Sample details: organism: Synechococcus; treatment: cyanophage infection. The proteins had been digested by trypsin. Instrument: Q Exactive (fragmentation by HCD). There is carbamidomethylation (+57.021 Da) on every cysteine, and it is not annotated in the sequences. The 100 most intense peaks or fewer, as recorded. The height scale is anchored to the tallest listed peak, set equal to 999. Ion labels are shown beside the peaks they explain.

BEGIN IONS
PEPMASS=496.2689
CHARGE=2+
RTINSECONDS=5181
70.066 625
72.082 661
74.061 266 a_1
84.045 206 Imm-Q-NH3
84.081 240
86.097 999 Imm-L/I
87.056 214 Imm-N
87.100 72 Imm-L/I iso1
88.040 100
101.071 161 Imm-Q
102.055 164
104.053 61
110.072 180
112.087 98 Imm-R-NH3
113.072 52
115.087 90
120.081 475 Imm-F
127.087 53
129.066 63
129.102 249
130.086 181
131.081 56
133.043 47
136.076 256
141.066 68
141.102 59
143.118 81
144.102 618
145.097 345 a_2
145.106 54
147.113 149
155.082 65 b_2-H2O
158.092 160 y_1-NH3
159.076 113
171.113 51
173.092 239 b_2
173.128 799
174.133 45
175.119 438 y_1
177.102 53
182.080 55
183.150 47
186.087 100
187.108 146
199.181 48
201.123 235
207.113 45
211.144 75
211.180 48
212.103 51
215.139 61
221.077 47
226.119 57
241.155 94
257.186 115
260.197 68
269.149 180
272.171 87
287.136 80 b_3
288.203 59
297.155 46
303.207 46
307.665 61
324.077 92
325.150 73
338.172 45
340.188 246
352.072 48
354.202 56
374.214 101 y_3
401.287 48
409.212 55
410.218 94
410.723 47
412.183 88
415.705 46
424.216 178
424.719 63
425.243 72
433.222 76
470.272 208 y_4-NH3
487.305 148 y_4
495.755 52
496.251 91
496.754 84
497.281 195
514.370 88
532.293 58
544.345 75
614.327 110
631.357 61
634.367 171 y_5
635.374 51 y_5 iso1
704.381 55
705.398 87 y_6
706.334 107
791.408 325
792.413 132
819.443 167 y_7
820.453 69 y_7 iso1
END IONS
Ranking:
1. TANAFLAQR (confidence 99%)
Elemental formula: C43H70N14O13 | Error: -1.4 ppm | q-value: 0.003 | Specificity: one end was not made by the enzyme | Order not shown by the fragments: T1-A2, A7-Q8